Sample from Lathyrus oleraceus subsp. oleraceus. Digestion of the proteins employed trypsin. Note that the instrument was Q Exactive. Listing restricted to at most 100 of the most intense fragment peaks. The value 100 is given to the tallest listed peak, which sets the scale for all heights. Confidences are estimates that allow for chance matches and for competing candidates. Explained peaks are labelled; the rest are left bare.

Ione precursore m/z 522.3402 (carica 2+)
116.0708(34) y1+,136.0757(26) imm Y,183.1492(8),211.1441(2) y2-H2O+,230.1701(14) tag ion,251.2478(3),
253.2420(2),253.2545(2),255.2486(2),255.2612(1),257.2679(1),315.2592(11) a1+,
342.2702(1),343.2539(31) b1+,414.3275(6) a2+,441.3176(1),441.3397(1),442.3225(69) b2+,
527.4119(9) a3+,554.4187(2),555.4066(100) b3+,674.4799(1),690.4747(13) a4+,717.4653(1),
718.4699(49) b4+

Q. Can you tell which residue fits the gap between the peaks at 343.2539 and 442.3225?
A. The gap amounts to 99.0686; the matching residue is valine (V) at residue mass 99.0684.

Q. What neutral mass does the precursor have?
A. Take the m/z, subtract 1.00728, multiply what remains by 2, and you get 1042.666 Da.

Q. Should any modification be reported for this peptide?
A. Yes, a TMT 6/10/11-plex tag on the N-terminus.

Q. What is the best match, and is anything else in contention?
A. [TMT6plex]-IVIYPIP, 95%